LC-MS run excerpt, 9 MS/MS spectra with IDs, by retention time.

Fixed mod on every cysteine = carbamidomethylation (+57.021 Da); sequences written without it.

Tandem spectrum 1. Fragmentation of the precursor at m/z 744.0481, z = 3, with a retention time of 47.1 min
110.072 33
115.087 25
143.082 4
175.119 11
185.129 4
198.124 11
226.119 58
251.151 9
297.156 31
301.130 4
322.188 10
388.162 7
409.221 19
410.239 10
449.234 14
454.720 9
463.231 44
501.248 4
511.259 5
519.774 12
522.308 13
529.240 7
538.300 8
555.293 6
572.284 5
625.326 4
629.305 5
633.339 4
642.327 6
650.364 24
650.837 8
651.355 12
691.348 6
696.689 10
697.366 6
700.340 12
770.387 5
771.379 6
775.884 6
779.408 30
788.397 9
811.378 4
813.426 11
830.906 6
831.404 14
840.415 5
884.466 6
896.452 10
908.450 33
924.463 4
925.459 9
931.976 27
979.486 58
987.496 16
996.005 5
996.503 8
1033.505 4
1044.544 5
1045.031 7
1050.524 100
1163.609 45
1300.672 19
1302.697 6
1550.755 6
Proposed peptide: AAPQALQSYHLAAEEQLSFR, 99%
Share of listed intensity explained: 76%
Matched peaks:
- y1, 175.119
- y2, 322.188
- y3, 409.221
- y4, 522.308
- y5, 650.364
- y6, 779.408
- y7, 908.450
- y8, 979.486
- y9, 1050.524
- y10, 1163.609
- y11, 1300.672
- y11^2, 650.837
- y13, 1550.755
- y13^2, 775.884
- y15^2, 896.452
- y16^2, 931.976
- y17^2, 996.005
- y18^3, 696.689
- b2, 143.082
- y5-NH3, 633.339
- y9-NH3, 1033.505
- y11-NH3^2, 642.327
- y14-H2O^2, 830.906
- y14-NH3^2, 831.404
- y17-NH3^2, 987.496
- a2, 115.087
- internal-AL, 185.129
- internal-PQ-CO, 198.124
- internal-PQ, 226.119
- internal-HL, 251.151
- internal-APQ, 297.156
- internal-YH, 301.130
- internal-SYH, 388.162
- internal-PQAL, 410.239
- internal-SYHL, 501.248
- internal-PQALQ, 538.300
- immonium H, 110.072
- y17^2+i, 996.503

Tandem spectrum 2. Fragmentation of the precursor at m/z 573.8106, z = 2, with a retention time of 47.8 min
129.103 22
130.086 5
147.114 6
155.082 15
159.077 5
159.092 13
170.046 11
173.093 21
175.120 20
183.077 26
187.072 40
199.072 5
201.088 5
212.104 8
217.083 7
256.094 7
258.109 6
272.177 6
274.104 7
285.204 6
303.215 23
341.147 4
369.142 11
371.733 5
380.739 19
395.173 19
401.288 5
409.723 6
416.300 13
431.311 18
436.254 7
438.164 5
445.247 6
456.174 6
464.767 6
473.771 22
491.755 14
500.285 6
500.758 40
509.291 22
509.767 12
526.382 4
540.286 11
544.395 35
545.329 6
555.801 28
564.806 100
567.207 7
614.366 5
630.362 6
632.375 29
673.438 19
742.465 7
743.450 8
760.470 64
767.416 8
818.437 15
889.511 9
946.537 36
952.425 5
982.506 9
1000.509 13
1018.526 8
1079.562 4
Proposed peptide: EAGESELKRK, 99%
Share of listed intensity explained: 71%
Matched peaks:
- y1, 147.114
- y2, 303.215
- y3, 431.311
- y4, 544.395
- y5, 673.438
- y6, 760.470
- y6^2, 380.739
- y7, 889.511
- y8, 946.537
- y8^2, 473.771
- y9^2, 509.291
- b2, 201.088
- b3, 258.109
- b9, 1000.509
- b9^2, 500.758
- y1-H2O, 129.103
- y1-NH3, 130.086
- y2-H2O, 285.204
- y4-H2O, 526.382
- y6-H2O, 742.465
- y6-NH3, 743.450
- y6-H2O^2, 371.733
- y7-H2O^2, 436.254
- y8-H2O^2, 464.767
- y9-H2O^2, 500.285
- b2-H2O, 183.077
- b4-H2O, 369.142
- b5-H2O, 456.174
- b9-H2O, 982.506
- b9-H2O^2, 491.755
- a2, 173.093
- precursor-H2O^2, 564.806
- internal-GE-CO, 159.077
- internal-GE, 187.072
- internal-ES-H2O, 199.072
- internal-ES, 217.083
- internal-GES-H2O, 256.094
- internal-GES, 274.104

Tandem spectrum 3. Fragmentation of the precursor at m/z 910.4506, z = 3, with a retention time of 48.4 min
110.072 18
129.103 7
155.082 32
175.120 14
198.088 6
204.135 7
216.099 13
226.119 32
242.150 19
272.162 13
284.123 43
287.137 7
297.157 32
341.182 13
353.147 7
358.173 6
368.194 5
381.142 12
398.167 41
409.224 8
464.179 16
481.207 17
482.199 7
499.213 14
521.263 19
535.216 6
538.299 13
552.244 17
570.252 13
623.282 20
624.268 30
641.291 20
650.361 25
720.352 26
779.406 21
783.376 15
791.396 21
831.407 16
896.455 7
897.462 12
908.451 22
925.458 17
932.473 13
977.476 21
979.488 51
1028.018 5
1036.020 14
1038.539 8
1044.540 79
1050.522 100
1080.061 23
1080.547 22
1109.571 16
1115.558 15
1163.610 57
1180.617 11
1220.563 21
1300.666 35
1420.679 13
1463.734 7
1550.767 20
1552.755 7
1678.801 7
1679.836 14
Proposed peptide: PGENTAAPQALQSYHLAAEEQLSFR as its M+1 isotope, 90%
Share of listed intensity explained: 76%
Matched peaks:
- y1, 175.120
- y3, 409.224
- y5, 650.361
- y6, 779.406
- y7, 908.451
- y8, 979.488
- y10, 1163.610
- y11, 1300.666
- y12, 1463.734
- y13, 1550.767
- y15^2, 896.455
- y18^2, 1044.540
- y19^2, 1080.061
- y20^2, 1115.558
- b2, 155.082
- b3, 284.123
- b4, 398.167
- b5, 499.213
- b6, 570.252
- b7, 641.291
- b11, 1050.522
- b15^2, 783.376
- b16, 1678.801
- y18-NH3^2, 1036.020
- b4-NH3, 381.142
- b5-H2O, 481.207
- b6-H2O, 552.244
- b7-H2O, 623.282
- b7-NH3, 624.268
- b16-NH3^2, 831.407
- internal-NT-H2O, 198.088
- internal-NT, 216.099
- internal-PQ, 226.119
- internal-LQ, 242.150
- internal-NTA, 287.137
- internal-APQ, 297.157
- internal-TAAP, 341.182
- internal-NTAA, 358.173
- internal-AAPQ, 368.194
- internal-PQALQ, 538.299
- immonium H, 110.072

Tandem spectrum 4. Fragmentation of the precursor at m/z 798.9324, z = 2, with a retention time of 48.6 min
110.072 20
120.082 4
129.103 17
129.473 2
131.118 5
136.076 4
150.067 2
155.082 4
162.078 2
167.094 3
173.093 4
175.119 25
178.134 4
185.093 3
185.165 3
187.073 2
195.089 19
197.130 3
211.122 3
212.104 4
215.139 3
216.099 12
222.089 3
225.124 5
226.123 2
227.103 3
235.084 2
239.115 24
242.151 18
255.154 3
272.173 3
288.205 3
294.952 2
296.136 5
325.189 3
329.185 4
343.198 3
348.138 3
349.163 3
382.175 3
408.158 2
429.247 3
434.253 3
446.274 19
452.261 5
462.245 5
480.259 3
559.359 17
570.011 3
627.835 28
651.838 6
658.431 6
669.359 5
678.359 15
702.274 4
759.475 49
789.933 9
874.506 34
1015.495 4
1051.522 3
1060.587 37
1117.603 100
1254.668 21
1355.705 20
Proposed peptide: LQTHGWDTVLGTIR, 99%
Share of listed intensity explained: 80%
Matched peaks:
- y1, 175.119
- y2, 288.205
- y4, 446.274
- y5, 559.359
- y6, 658.431
- y7, 759.475
- y8, 874.506
- y9, 1060.587
- y10, 1117.603
- y11, 1254.668
- y11^2, 627.835
- y12, 1355.705
- y12^2, 678.359
- b2, 242.151
- b3, 343.198
- b4, 480.259
- y4-NH3, 429.247
- y12-H2O^2, 669.359
- b2-NH3, 225.124
- b3-H2O, 325.189
- b4-H2O, 462.245
- a4, 452.261
- precursor-H2O^2, 789.933
- internal-HG-CO, 167.094
- internal-HG, 195.089
- internal-TI-H2O, 197.130
- internal-TH-CO, 211.122
- internal-TI, 215.139
- internal-TH, 239.115
- internal-THG, 296.136
- immonium H, 110.072

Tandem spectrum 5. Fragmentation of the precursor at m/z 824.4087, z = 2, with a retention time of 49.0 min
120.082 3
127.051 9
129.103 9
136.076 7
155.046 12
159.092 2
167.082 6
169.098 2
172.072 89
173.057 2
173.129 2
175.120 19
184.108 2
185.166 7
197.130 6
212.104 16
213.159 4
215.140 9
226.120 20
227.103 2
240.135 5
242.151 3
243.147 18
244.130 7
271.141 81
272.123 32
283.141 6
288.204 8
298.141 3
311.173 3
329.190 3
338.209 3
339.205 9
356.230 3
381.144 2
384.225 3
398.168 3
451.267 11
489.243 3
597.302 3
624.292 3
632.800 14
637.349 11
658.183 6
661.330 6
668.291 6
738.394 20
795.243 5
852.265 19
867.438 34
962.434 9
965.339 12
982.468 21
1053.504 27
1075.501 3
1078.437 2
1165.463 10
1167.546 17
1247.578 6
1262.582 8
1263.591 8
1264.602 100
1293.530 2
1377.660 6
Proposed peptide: [Acetyl]-DILPNADETWYLR, 99%
Share of listed intensity explained: 39%
Matched peaks:
- y1, 175.120
- y2, 288.204
- y3, 451.267
- y4, 637.349
- y5, 738.394
- y6, 867.438
- y7, 982.468
- y8, 1053.504
- y9, 1167.546
- y10, 1264.602
- y10^2, 632.800
- y10-NH3, 1247.578
- y10-NH3^2, 624.292
- internal-PNA, 283.141
- internal-PNAD, 398.168
- immonium Y, 136.076
- immonium W, 159.092

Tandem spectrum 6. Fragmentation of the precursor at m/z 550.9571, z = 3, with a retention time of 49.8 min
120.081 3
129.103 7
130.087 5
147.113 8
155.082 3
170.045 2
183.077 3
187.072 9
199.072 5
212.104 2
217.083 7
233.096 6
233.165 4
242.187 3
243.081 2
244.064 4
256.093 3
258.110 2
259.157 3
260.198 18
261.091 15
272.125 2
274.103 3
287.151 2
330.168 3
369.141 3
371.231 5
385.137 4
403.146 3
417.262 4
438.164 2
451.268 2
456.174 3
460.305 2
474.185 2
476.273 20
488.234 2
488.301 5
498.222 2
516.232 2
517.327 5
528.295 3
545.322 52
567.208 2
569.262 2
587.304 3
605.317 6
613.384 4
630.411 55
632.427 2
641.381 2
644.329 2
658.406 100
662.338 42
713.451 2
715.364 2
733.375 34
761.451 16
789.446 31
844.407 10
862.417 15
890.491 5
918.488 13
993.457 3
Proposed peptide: RFLAGLMEAGESELK, 99%
Share of listed intensity explained: 90%
Matched peaks:
- y1, 147.113
- y2, 260.198
- y4, 476.273
- y5, 605.317
- y6, 662.338
- y7, 733.375
- y8, 862.417
- y9, 993.457
- b3, 417.262
- b4, 488.301
- b5, 545.322
- b6, 658.406
- b7, 789.446
- b8, 918.488
- y1-H2O, 129.103
- y1-NH3, 130.087
- y2-H2O, 242.187
- y3-H2O, 371.231
- y5-H2O, 587.304
- y6-H2O, 644.329
- y7-H2O, 715.364
- y8-H2O, 844.407
- b2-NH3, 287.151
- b5-NH3, 528.295
- b6-NH3, 641.381
- a4, 460.305
- a5, 517.327
- a6, 630.411
- a7, 761.451
- a8, 890.491
- internal-GE, 187.072
- internal-ES-H2O, 199.072
- internal-ES, 217.083
- internal-ME-CO, 233.096
- internal-ME-H2O, 243.081
- internal-GES-H2O, 256.093
- internal-EAG, 258.110
- internal-ME, 261.091
- internal-GES, 274.103
- internal-SEL, 330.168
- internal-GESE, 403.146
- immonium F, 120.081

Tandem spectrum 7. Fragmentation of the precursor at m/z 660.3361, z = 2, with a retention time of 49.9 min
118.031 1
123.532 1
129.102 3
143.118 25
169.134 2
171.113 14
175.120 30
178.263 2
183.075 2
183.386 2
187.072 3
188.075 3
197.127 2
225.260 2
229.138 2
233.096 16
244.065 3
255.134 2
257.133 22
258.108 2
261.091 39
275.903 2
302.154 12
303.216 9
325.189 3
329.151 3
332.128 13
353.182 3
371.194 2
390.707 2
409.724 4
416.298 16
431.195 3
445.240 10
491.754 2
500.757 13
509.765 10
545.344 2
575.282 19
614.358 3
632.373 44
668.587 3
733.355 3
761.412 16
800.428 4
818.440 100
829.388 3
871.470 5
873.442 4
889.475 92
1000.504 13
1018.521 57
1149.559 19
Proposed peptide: GLMEAGESELKR, 99%
Share of listed intensity explained: 88%
Matched peaks:
- y1, 175.120
- y2, 303.216
- y3, 416.298
- y4, 545.344
- y5, 632.373
- y6, 761.412
- y7, 818.440
- y7^2, 409.724
- y8, 889.475
- y8^2, 445.240
- y9, 1018.521
- y9^2, 509.765
- y10, 1149.559
- y10^2, 575.282
- b2, 171.113
- b3, 302.154
- b4, 431.195
- y5-H2O, 614.358
- y7-H2O, 800.428
- y8-H2O, 871.470
- y9-H2O, 1000.504
- y9-H2O^2, 500.757
- a2, 143.118
- internal-GE, 187.072
- internal-ME-CO, 233.096
- internal-EAG, 258.108
- internal-ME, 261.091
- internal-MEA, 332.128

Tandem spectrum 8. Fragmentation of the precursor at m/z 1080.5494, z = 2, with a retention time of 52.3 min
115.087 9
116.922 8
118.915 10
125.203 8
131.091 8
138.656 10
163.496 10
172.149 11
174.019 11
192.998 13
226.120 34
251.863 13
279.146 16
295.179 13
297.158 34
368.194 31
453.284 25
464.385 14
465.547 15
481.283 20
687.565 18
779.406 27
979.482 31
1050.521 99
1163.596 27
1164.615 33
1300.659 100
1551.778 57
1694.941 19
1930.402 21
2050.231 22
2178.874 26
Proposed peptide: APQALQSYHLAAEEQLSFR as its M+1 isotope, 90%
Share of listed intensity explained: 56%
Matched peaks:
- y6, 779.406
- y8, 979.482
- y9, 1050.521
- y10, 1163.596
- y11, 1300.659
- b3, 297.158
- b4, 368.194
- b5, 481.283
- b3-H2O, 279.146
- a5, 453.284
- internal-PQ, 226.120

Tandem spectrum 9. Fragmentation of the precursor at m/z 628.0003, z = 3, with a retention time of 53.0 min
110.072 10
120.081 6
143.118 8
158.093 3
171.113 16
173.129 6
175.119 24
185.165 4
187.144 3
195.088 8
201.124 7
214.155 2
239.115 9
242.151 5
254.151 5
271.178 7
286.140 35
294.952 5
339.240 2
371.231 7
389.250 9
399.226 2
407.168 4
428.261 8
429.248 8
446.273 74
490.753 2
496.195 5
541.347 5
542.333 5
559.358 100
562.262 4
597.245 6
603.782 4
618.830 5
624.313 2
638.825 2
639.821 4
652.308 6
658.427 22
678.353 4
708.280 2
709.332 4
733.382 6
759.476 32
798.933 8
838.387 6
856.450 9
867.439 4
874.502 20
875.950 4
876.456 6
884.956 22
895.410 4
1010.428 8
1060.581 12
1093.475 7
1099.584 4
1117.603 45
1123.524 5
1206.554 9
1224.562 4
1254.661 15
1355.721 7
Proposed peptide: LGDLQTHGWDTVLGTIR, 99%
Share of listed intensity explained: 88%
Matched peaks:
- y1, 175.119
- y3, 389.250
- y4, 446.273
- y5, 559.358
- y6, 658.427
- y7, 759.476
- y8, 874.502
- y9, 1060.581
- y10, 1117.603
- y11, 1254.661
- y12, 1355.721
- y12^2, 678.353
- y14^2, 798.933
- y15^2, 856.450
- y16^2, 884.956
- b2, 171.113
- b3, 286.140
- b4, 399.226
- b10, 1123.524
- b10^2, 562.262
- b11, 1224.562
- y1-NH3, 158.093
- y2-NH3, 271.178
- y4-H2O, 428.261
- y4-NH3, 429.248
- y5-H2O, 541.347
- y5-NH3, 542.333
- y10-H2O, 1099.584
- y11-H2O^2, 618.830
- y13-H2O^2, 733.382
- y16-H2O^2, 875.950
- b11-H2O, 1206.554
- b11-H2O^2, 603.782
- a2, 143.118
- a4, 371.231
- internal-TV-CO, 173.129
- internal-HG, 195.088
- internal-TV, 201.124
- internal-LQ-CO, 214.155
- internal-TH, 239.115
- internal-LQ, 242.151
- internal-HGWD, 496.195
- immonium H, 110.072
- y16-H2O^2+i, 876.456

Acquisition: The biological source of the sample is Homo sapiens. Note that fragmentation was by HCD.